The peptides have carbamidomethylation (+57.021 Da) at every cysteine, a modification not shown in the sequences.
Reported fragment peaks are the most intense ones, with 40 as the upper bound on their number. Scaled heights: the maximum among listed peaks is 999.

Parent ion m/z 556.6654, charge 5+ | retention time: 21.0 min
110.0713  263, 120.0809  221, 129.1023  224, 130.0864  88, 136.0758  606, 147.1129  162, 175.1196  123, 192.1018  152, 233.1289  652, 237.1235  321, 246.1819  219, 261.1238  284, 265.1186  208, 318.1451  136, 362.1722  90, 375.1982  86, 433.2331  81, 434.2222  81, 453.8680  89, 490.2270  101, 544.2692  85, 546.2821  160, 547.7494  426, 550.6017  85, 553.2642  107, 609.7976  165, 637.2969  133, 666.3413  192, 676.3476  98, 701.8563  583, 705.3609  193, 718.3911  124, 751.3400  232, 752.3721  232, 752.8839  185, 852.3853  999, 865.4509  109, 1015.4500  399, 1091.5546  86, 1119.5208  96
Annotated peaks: 147.1129 -> y1+ +K, 718.3911 -> y6+, 865.4509 -> y7+ +F, 433.2331 -> y7++, 1091.5546 -> y9+ +PE, 546.2821 -> y9++, 129.1023 -> y1-H2O+, 130.0864 -> y1-NH3+, 553.2642 -> precursor-NH3^5, 110.0713 -> H immonium, 120.0809 -> F immonium, 136.0758 -> Y immonium
Shortlist:
1. M(ox)HSSTVEHSHTHLSTPEFGTHLYK, probability 60%
Precursor neutral mass: 2778.291 Da

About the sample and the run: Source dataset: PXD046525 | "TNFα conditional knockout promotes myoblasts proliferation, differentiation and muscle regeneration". Biological source: Mus musculus. Sample conditions: material: primary myoblasts; genotype: floxed control (Tnf flox); time: 2 days differentiation; extract: nuclear protein fraction. Protein cleavage by trypsin. Fragmentation by HCD; spectra measured on Orbitrap Exploris 480.